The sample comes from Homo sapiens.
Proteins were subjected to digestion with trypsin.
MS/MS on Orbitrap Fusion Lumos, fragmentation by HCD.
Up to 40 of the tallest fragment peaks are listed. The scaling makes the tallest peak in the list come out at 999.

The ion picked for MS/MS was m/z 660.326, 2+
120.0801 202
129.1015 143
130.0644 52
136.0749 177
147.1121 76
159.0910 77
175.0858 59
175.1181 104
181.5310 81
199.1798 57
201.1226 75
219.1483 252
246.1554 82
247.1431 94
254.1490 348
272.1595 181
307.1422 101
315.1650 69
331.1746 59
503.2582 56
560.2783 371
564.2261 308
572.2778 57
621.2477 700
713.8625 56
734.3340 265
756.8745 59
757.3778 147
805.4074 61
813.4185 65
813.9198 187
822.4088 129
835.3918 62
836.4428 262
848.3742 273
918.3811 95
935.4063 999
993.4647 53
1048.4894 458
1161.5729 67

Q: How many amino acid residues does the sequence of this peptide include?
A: It contains 12 residues.

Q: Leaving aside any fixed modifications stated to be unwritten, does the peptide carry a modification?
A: Yes. Present: carbamidomethylation on C10 and carbamidomethylation on C11.

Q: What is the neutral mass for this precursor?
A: Applying (m/z − 1.00728) × 2 yields 1318.637 Da.

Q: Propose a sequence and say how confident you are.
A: ASLLSNLGPC[+57.0215]C[+57.0215]K
How sure: 0.99
Other candidates: n/a

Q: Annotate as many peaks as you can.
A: {"y1": 147.1121, "y2": 307.1422, "y4": 564.2261, "y5": 621.2477, "y6": 734.3340, "y7": 848.3742, "y8": 935.4063, "y9": 1048.4894, "y10": 1161.5729, "b3": 272.1595, "y1-H2O": 129.1015, "y8-NH3": 918.3811, "b3-H2O": 254.1490, "b9-NH3": 836.4428, "SL internal": 201.1226, "LSN internal": 315.1650}

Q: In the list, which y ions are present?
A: y1, y2, y4, y5, y6, y7, y8, y9 and y10.